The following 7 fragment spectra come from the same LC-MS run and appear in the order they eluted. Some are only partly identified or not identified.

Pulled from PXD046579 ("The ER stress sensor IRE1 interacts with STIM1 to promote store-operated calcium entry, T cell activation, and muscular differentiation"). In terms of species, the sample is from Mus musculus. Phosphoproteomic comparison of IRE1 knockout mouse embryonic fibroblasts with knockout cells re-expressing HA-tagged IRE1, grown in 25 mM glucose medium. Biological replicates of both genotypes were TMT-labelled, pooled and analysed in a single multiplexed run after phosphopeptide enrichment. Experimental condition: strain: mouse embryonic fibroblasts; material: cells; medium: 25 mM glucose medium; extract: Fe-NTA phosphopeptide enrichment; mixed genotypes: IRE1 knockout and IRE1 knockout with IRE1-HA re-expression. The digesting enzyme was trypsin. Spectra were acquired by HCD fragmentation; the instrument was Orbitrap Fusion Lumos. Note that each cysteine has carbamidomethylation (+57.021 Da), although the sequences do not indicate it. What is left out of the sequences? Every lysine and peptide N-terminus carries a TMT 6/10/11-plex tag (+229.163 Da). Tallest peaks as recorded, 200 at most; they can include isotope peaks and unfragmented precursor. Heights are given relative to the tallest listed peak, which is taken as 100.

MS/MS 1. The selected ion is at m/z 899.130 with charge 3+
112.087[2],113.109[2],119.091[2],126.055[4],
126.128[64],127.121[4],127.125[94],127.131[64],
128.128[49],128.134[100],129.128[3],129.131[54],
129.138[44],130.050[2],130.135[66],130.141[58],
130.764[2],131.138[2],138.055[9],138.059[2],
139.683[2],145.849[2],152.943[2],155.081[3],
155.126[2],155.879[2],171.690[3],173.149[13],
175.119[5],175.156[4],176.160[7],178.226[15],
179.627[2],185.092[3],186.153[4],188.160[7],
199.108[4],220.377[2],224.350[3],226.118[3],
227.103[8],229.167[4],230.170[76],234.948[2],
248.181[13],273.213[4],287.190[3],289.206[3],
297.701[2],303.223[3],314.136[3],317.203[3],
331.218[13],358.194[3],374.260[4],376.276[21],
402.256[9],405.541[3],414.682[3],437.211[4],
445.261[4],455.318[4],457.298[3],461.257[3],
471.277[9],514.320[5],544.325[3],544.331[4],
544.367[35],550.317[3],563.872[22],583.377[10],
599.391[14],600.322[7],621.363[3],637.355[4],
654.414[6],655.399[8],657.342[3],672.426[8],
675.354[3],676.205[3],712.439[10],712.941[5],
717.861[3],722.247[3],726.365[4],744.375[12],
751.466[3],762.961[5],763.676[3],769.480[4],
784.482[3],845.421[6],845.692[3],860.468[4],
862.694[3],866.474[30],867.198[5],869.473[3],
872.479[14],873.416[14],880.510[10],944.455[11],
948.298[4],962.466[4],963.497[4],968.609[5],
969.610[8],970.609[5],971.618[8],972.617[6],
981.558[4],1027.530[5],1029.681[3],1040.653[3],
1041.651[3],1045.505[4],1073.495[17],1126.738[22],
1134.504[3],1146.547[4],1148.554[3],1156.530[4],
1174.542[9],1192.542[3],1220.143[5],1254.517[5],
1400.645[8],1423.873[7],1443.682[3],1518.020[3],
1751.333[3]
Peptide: TASEGS[Phospho]EAETPEAPKQPAK
Confidence in the match: 0.70
Next best: TAS[Phospho]EGSEAETPEAPKQPAK, probability 0.25
Peak annotations for the first candidate:
reporter ion 126.128
reporter ion 127.121
reporter ion 127.125
reporter ion 127.131
reporter ion 128.128
reporter ion 128.134
reporter ion 129.128
reporter ion 129.131
reporter ion 129.138
reporter ion 130.135
reporter ion 130.141
reporter ion 131.138
int(TP) 199.108
int(QP) 226.118
int(PE) 227.103
cleaved tag 230.170
a1 303.223
b1 331.218
a2 374.260
y1 376.276
b2 402.256
int(PK) 455.318
b3-H2O 471.277
y3 544.367
y6++ 563.872
int(PKQ) 583.377
y7++ 599.391
b4-H2O 600.322
y4-H2O 654.414
y4-NH3 655.399
b5-H2O 657.342
y4 672.426
b5 675.354
y9++ 712.439
y9++ 13C 712.941
b6-H3PO4 744.375
int(PKQPA) 751.466
y10++ 762.961
prec-H3PO4+++ 866.474
b7-H3PO4 873.416
int(PEAPKQ) 880.510
b8-H3PO4 944.455
b15-H3PO4++ 963.497
b16-H3PO4++ 1027.530
y5 1029.681
b9-H3PO4 1073.495
y6 1126.738
b10-H3PO4 1174.542
b10-H2O 1254.517
b12-H3PO4 1400.645
y9 1423.873

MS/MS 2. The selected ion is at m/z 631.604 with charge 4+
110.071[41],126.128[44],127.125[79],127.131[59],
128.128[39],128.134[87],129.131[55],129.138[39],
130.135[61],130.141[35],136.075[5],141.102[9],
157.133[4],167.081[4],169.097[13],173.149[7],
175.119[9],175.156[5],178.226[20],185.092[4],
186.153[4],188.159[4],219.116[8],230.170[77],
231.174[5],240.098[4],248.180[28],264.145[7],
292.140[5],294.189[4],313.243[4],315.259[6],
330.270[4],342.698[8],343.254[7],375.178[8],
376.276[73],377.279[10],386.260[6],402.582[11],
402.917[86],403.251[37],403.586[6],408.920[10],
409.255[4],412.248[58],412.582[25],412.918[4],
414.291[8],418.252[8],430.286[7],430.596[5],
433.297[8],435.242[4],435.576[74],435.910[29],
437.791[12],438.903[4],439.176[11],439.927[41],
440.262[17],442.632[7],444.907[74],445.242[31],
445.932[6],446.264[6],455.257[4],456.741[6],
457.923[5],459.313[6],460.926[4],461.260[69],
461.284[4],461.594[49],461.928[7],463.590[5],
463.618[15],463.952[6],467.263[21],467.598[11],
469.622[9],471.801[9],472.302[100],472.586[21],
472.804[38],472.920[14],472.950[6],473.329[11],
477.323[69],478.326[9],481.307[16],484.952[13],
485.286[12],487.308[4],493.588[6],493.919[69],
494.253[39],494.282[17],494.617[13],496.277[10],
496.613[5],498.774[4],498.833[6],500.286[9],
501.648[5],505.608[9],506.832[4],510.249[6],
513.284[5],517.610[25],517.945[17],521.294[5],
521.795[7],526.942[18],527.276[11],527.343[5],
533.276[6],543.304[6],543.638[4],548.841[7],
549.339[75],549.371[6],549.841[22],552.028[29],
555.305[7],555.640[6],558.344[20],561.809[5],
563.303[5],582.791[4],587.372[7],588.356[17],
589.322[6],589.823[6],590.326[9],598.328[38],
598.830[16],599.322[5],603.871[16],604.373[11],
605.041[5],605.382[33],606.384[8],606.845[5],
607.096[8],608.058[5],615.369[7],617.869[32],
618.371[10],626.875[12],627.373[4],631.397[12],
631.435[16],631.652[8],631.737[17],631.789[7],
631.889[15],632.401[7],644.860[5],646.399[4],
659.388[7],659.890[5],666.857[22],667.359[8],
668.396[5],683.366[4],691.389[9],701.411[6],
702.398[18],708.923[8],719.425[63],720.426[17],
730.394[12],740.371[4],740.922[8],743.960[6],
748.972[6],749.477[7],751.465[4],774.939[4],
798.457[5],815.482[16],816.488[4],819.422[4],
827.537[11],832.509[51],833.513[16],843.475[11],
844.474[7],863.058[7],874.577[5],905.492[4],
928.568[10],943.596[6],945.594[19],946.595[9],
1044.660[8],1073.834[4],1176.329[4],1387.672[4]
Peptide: ISSKS[Phospho]PGHM[Oxidation]VILNQTK
Confidence in the match: 0.95
Peak annotations:
imm H 110.071
reporter ion 126.128
reporter ion 127.125
reporter ion 127.131
reporter ion 128.128
reporter ion 128.134
reporter ion 129.131
reporter ion 129.138
reporter ion 130.135
reporter ion 130.141
cleaved tag 230.170
cleaved tag 13C 231.174
int(PGH) 292.140
y3-H2O++ 294.189
a1 315.259
b1 343.254
y1 376.276
y1 13C 377.279
b2 430.286
b4++ 437.791
int(PGHM[Oxidation]) 439.176
b8+++ 444.907
b8+++ 13C 445.242
y2-H2O 459.313
b5-H3PO4++ 472.302
b5-H3PO4++ 13C 472.804
y2 477.323
y2 13C 478.326
b9+++ 493.919
b9+++ 13C 494.253
b5++ 521.294
b10+++ 526.942
b10+++ 13C 527.276
b7-H3PO4++ 549.339
b7-H3PO4++ 13C 549.841
y3-H2O 587.372
y3-NH3 588.356
b7-H2O++ 589.322
b7-H2O++ 13C 589.823
b7-H2O++ 13C2 590.326
b7++ 598.328
b7++ 13C 598.830
y3 605.382
y3 13C 606.384
b8-H3PO4++ 617.869
b8-H3PO4++ 13C 618.371
b8++ 666.857
b8++ 13C 667.359
b9-H3PO4++ 691.389
y4-H2O 701.411
y4-NH3 702.398
y4 719.425
y4 13C 720.426
b9++ 740.371
b10-H3PO4++ 740.922
y5-NH3 815.482
y5-NH3 13C 816.488
y5 832.509
y5 13C 833.513
b4 874.577
y6-NH3 928.568
b5-H3PO4 943.596
y6 945.594
y6 13C 946.595
y7 1044.660

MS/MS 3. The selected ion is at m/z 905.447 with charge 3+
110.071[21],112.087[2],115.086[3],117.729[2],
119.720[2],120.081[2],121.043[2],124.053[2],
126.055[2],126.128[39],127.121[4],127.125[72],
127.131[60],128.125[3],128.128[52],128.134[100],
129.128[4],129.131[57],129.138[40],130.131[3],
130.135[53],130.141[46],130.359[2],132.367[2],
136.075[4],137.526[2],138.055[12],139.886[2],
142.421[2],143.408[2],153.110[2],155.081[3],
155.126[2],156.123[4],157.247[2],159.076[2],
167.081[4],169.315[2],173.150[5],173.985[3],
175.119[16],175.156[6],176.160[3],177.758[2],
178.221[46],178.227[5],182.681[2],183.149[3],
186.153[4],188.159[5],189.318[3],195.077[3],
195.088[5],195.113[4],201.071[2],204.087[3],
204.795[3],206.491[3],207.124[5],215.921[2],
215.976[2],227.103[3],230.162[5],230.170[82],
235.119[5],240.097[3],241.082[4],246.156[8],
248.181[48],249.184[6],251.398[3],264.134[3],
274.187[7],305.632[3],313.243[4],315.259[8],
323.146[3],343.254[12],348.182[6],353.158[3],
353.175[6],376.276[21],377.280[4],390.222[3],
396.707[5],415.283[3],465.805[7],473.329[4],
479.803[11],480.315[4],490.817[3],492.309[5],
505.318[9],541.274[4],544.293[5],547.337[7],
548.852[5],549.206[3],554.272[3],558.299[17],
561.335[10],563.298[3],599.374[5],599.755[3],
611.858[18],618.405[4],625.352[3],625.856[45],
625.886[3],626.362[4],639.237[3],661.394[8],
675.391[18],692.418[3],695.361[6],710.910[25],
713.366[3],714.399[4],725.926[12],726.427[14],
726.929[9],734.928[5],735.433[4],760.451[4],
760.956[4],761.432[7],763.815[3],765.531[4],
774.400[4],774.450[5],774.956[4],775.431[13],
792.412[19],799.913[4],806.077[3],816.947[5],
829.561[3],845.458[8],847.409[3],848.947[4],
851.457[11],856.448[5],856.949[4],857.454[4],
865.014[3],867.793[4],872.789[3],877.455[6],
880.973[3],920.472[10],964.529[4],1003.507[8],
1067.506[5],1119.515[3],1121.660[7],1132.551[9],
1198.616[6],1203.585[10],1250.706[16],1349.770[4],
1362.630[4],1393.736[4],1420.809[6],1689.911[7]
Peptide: IKEEYEVAEM[Oxidation]GAPHGS[Phospho]ASVR
Confidence in the match: 0.60
Next best: IKEEYEVAEM[Oxidation]GAPHGSAS[Phospho]VR, probability 0.35
Peak annotations for the first candidate:
imm H 110.071
imm R-NH3 112.087
reporter ion 126.128
reporter ion 127.121
reporter ion 127.125
reporter ion 127.131
reporter ion 128.125
reporter ion 128.128
reporter ion 128.134
reporter ion 129.128
reporter ion 129.131
reporter ion 129.138
reporter ion 130.131
reporter ion 130.135
reporter ion 130.141
imm Y 136.075
y1 175.119
cleaved tag 230.170
y2 274.187
a1 315.259
b1 343.254
y7-H3PO4++ 348.182
y8-H3PO4++ 396.707
b3++ 415.283
b4++ 479.803
y6-H3PO4 558.299
b5++ 561.335
b6++ 625.856
b6++ 13C 626.362
b7++ 675.391
y7-H3PO4 695.361
b8++ 710.910
b9++ 775.431
y8-H3PO4 792.412
b3 829.561
b10++ 848.947
prec-H3PO4+++ 872.789
b11++ 877.455
y10-H3PO4 920.472
y11-H3PO4 1067.506
b5 1121.660
b6 1250.706
b7 1349.770
b8 1420.809
b11-CH4SO 1689.911

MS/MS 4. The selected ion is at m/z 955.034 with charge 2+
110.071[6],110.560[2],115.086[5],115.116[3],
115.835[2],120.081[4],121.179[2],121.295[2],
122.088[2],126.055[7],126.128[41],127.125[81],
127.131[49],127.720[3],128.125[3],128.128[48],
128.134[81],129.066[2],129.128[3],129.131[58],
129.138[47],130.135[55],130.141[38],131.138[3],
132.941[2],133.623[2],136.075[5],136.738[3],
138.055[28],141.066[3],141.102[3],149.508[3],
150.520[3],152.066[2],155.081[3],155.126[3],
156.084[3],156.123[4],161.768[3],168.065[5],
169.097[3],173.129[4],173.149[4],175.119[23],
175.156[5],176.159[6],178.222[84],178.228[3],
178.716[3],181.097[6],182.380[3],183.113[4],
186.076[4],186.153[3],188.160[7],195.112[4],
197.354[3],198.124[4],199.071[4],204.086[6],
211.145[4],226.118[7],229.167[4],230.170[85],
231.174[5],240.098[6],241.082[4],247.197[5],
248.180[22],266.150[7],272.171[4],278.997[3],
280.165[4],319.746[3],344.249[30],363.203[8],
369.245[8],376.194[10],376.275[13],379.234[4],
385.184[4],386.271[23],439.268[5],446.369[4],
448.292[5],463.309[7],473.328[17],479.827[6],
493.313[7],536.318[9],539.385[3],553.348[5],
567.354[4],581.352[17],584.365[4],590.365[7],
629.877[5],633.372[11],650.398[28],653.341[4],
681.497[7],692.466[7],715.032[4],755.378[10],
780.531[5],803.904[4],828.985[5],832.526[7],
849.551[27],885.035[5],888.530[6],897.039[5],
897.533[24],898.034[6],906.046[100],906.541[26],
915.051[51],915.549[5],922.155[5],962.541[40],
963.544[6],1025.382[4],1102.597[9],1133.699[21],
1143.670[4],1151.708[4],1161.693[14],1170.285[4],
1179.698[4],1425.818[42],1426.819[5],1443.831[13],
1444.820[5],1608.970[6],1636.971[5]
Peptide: RPLIAS[Phospho]PSQPPPALR
Confidence in the match: 0.99
Peak annotations:
reporter ion 126.128
reporter ion 127.125
reporter ion 127.131
reporter ion 128.125
reporter ion 128.128
reporter ion 128.134
reporter ion 129.128
reporter ion 129.131
reporter ion 129.138
reporter ion 130.135
reporter ion 130.141
reporter ion 131.138
y1 175.119
cleaved tag 230.170
cleaved tag 13C 231.174
int(PPA) 266.150
int(PPPA) 363.203
int(PPAL) 379.234
b1 386.271
y4-NH3 439.268
y5-NH3 536.318
y5 553.348
b9-H3PO4++ 581.352
b10-H3PO4++ 629.877
y6-NH3 633.372
y6 650.398
b4-NH3 692.466
b5 780.531
b6-H3PO4 849.551
prec-H3PO4++ 906.046
prec-H3PO4++ 13C 906.541
y9 962.541
y9 13C 963.544
y11-H3PO4 1102.597
b9-H3PO4 1161.693
y14-H3PO4 1425.818
y14-H3PO4 13C 1426.819
b14-H3PO4 1636.971

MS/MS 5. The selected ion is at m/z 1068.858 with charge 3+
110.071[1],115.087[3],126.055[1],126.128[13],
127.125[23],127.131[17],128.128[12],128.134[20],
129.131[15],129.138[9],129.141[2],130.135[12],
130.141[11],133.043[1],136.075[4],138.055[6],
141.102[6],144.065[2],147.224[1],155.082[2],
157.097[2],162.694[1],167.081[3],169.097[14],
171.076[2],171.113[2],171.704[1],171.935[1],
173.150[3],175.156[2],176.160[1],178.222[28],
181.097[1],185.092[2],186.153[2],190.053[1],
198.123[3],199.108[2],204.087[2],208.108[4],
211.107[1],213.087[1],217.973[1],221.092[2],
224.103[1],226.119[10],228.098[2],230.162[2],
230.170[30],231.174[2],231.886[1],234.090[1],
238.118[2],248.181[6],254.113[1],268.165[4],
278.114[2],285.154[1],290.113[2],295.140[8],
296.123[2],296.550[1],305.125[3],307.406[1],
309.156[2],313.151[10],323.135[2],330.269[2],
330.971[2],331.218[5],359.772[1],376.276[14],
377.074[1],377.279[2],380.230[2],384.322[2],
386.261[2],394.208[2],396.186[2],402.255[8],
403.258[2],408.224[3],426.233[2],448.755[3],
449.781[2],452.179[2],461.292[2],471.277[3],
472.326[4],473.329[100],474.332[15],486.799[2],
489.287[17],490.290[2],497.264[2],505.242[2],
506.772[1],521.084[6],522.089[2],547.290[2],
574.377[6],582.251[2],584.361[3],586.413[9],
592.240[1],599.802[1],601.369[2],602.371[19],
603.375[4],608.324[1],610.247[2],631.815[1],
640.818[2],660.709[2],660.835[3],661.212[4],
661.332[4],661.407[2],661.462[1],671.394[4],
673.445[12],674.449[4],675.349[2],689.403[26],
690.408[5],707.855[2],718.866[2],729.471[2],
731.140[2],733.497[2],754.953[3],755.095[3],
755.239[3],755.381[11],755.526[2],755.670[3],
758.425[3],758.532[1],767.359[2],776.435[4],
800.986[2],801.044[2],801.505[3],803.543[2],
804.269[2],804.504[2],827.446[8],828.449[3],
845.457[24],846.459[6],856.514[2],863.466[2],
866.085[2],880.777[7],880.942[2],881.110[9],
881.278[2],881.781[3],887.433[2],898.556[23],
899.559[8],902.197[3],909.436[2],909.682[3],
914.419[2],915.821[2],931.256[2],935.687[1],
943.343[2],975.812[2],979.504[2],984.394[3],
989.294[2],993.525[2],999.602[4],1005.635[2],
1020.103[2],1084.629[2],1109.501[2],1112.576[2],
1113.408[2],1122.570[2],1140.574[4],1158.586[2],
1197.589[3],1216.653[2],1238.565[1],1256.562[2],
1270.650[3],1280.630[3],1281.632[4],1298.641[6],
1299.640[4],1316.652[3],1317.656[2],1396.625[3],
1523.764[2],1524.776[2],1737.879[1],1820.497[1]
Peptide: TASISSSPS[Phospho]EGTPAVGSYGCTPQSLPK
Confidence in the match: 0.45
Next best: TASISSSPSEGT[Phospho]PAVGSYGCTPQSLPK, probability 0.25; TASISSS[Phospho]PSEGTPAVGSYGCTPQSLPK, probability 0.25
Peak annotations for the first candidate:
reporter ion 126.128
reporter ion 127.125
reporter ion 127.131
reporter ion 128.128
reporter ion 128.134
reporter ion 129.131
reporter ion 129.138
reporter ion 129.141
reporter ion 130.135
reporter ion 130.141
imm C(cam) 133.043
imm Y 136.075
int(PA-CO) 141.102
int(VG) 157.097
int(SP-H2O) 167.081
int(PA) 169.097
int(AV) 171.113
int(TP-H2O) 181.097
int(SP) 185.092
int(PQ-CO) 198.123
int(TP) 199.108
int(YG) 221.092
int(PQ) 226.119
cleaved tag 230.170
cleaved tag 13C 231.174
int(PAV) 268.165
int(PQS-H2O) 295.140
int(PQS) 313.151
b1 331.218
y1 376.276
y1 13C 377.279
b2 402.255
b2 13C 403.258
int(PQSL) 426.233
y6++ 449.781
a3 461.292
b3-H2O 471.277
y2 473.329
y2 13C 474.332
b3 489.287
b3 13C 490.290
a4 574.377
b4-H2O 584.361
y3 586.413
b4 602.371
b4 13C 603.375
a5 661.407
b5-H2O 671.394
y4 673.445
y4 13C 674.449
b5 689.403
b5 13C 690.408
b6-H2O 758.425
b6 776.435
y5 801.505
b7-H2O 845.457
b7-H2O 13C 846.459
b7 863.466
y6 898.556
y6 13C 899.559
y7 999.602
b9-H2O 1109.501
y20-H3PO4++ 1122.570
b10-H3PO4 1158.586
y9 1216.653
b10 1256.562
b12-H3PO4 1316.652
b12-H3PO4 13C 1317.656
b12-H2O 1396.625
y12 1523.764
y12 13C 1524.776

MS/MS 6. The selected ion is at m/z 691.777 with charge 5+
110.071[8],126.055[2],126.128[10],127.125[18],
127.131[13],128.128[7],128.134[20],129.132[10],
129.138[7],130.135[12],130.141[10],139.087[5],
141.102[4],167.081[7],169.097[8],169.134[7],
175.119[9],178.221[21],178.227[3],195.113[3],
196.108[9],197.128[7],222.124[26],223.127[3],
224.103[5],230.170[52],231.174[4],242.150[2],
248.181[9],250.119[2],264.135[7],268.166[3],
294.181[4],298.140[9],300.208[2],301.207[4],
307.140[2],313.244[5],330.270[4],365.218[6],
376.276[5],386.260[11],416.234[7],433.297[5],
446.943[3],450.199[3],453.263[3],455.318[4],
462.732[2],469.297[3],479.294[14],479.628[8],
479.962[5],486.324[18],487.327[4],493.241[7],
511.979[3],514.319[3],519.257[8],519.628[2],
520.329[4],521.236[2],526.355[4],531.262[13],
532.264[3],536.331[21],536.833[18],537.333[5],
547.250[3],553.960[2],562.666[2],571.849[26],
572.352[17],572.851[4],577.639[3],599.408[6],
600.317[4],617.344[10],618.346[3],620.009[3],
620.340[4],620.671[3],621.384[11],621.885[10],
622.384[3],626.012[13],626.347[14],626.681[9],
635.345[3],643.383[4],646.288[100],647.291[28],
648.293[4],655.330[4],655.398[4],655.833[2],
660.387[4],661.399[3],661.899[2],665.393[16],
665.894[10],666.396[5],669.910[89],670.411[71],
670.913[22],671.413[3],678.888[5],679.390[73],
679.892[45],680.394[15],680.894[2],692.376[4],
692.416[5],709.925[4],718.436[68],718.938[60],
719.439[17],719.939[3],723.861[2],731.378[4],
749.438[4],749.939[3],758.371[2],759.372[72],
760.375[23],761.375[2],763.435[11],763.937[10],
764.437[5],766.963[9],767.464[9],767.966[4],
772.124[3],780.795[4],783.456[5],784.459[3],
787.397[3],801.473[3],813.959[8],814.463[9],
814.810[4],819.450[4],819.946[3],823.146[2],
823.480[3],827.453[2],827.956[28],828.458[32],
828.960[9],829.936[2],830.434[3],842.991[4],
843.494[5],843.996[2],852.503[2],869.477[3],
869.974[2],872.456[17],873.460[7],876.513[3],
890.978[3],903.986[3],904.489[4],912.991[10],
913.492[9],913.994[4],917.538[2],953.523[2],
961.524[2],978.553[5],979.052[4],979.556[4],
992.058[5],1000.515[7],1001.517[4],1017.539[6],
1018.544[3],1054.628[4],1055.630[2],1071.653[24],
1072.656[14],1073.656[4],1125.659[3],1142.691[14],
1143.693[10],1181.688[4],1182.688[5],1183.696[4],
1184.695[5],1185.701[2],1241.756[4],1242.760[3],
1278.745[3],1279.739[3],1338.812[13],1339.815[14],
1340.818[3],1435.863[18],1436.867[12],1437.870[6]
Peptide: ADDDIIQKPAETS[Phospho]PPPVAPKPMTLR
Confidence in the match: 0.95
Peak annotations:
reporter ion 126.128
reporter ion 127.125
reporter ion 127.131
reporter ion 128.128
reporter ion 128.134
reporter ion 129.132
reporter ion 129.138
reporter ion 130.135
reporter ion 130.141
int(PA-CO) 141.102
int(PA) 169.097
int(PV-CO) 169.134
y1 175.119
int(PP) 195.113
int(PV) 197.128
cleaved tag 230.170
cleaved tag 13C 231.174
int(IQ) 242.150
int(PVA) 268.166
int(PPV) 294.181
int(PAE) 298.140
b1 301.207
int(PPVA) 365.218
b2 416.234
y10+++ 446.943
int(KP) 455.318
y11+++ 479.294
y11+++ 13C 479.628
y11+++ 13C2 479.962
int(QK) 486.324
int(QK) 13C 487.327
int(KPA) 526.355
b3 531.262
b3 13C 532.264
y7++ 536.331
y7++ 13C 536.833
y7++ 13C2 537.333
y8++ 571.849
y8++ 13C 572.352
y8++ 13C2 572.851
int(IQK) 599.408
y5-NH3 600.317
y5 617.344
y5 13C 618.346
y9++ 621.384
y9++ 13C 621.885
y9++ 13C2 622.384
b4 646.288
b4 13C 647.291
b4 13C2 648.293
int(KPAE) 655.398
y10-NH3++ 661.399
y10-NH3++ 13C 661.899
y10++ 669.910
y10++ 13C 670.411
y10++ 13C2 670.913
y10++ 13C3 671.413
b8++ 679.390
b8++ 13C 679.892
b8++ 13C2 680.394
b8++ 13C3 680.894
y11-NH3++ 709.925
y11++ 718.436
y11++ 13C 718.938
y11++ 13C2 719.439
y11++ 13C3 719.939
a5 731.378
b5 759.372
b5 13C 760.375
b5 13C2 761.375
b10++ 763.435
b10++ 13C 763.937
b10++ 13C2 764.437
y12++ 766.963
y12++ 13C 767.464
y12++ 13C2 767.966
int(PKPMT) 784.459
y13-H3PO4++ 801.473
b11-NH3++ 819.450
b11-NH3++ 13C 819.946
b11++ 827.956
b11++ 13C 828.458
b11++ 13C2 828.960
b12-H2O++ 869.477
b12-H2O++ 13C 869.974
b6 872.456
b6 13C 873.460
b13-H3PO4++ 912.991
b13-H3PO4++ 13C 913.492
b13-H3PO4++ 13C2 913.994
b14-H3PO4++ 961.524
b7 1000.515
b7 13C 1001.517
y7-NH3 1054.628
y7-NH3 13C 1055.630
y7 1071.653
y7 13C 1072.656
y7 13C2 1073.656
y8-NH3 1125.659
y8 1142.691
y8 13C 1143.693
y9 1241.756
y9 13C 1242.760
y10 1338.812
y10 13C 1339.815
y10 13C2 1340.818
y11 1435.863
y11 13C 1436.867
y11 13C2 1437.870

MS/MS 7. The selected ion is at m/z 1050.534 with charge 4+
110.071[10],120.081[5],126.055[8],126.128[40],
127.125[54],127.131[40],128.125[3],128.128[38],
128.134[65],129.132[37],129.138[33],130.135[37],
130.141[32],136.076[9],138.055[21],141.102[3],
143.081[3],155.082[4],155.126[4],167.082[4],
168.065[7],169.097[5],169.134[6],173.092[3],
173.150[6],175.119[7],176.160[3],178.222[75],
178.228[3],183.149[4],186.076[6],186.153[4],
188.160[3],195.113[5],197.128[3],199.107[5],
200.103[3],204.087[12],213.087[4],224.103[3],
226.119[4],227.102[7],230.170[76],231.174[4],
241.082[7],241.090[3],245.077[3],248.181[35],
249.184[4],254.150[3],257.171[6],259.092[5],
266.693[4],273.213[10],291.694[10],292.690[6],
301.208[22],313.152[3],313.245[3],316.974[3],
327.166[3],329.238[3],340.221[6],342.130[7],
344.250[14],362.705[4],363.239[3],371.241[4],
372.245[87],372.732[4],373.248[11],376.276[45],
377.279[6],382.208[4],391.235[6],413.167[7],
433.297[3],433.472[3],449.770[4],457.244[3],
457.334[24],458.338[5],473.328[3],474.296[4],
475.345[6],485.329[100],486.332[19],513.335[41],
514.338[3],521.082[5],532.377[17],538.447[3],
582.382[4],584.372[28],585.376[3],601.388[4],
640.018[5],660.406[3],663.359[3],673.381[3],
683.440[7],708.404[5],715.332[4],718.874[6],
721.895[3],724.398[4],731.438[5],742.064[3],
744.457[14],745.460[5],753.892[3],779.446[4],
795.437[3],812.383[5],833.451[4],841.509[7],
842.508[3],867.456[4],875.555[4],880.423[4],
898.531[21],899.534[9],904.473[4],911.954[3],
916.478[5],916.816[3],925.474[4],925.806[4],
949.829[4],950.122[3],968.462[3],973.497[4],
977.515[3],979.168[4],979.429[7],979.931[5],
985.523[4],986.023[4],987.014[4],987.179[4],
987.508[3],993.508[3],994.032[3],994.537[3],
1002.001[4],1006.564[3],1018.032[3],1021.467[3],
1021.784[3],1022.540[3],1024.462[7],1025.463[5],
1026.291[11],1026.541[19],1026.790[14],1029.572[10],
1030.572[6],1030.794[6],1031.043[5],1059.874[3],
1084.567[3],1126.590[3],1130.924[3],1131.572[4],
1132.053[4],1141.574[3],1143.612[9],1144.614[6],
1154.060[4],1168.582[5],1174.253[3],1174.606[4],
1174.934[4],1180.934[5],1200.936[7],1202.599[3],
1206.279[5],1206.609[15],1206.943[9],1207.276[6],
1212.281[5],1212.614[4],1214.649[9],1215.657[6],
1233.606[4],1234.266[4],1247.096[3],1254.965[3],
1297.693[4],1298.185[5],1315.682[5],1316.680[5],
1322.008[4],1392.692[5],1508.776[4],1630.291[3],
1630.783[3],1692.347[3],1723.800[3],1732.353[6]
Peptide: AAIPPPVYEEPDRPRS[Phospho]PTGPSNSFLANMGGTVAHK
Confidence in the match: 0.55
Next best: AAIPPPVYEEPDRPRSPTGPS[Phospho]NSFLANMGGTVAHK, probability 0.10; AAIPPPVYEEPDRPRSPTGPSNS[Phospho]FLANMGGTVAHK, probability 0.10; AAIPPPVYEEPDRPRSPT[Phospho]GPSNSFLANMGGTVAHK, probability 0.05
Peak annotations for the first candidate:
imm H 110.071
imm F 120.081
reporter ion 126.128
reporter ion 127.125
reporter ion 127.131
reporter ion 128.125
reporter ion 128.128
reporter ion 128.134
reporter ion 129.132
reporter ion 129.138
reporter ion 130.135
reporter ion 130.141
imm Y 136.076
int(GP) 155.082
int(PV-CO) 169.134
int(PP) 195.113
int(PV) 197.128
int(PT) 199.107
int(PD) 213.087
int(EP) 227.102
cleaved tag 230.170
cleaved tag 13C 231.174
int(EE-H2O) 241.082
y2++ 257.171
int(EE) 259.092
a1 273.213
y3++ 292.690
b1 301.208
int(EPD) 342.130
a2 344.250
b2 372.245
b2 13C 373.248
y1 376.276
y1 13C 377.279
int(PPPV) 391.235
y7++ 449.770
int(PPVY) 457.244
a3 457.334
a3 13C 458.338
b3 485.329
b3 13C 486.332
y2 513.335
y2 13C 514.338
b4 582.382
y3 584.372
y3 13C 585.376
b15+++ 640.018
y4 683.440
int(PPVYEE) 715.332
y6 841.509
y6 13C 842.508
b7 875.555
y7 898.531
y7 13C 899.534
b16-H3PO4++ 994.032
b16-H3PO4++ 13C 994.537
y8 1029.572
y8 13C 1030.572
y9-NH3 1126.590
y9 1143.612
y9 13C 1144.614
y10 1214.649
y10 13C 1215.657
b12 1508.776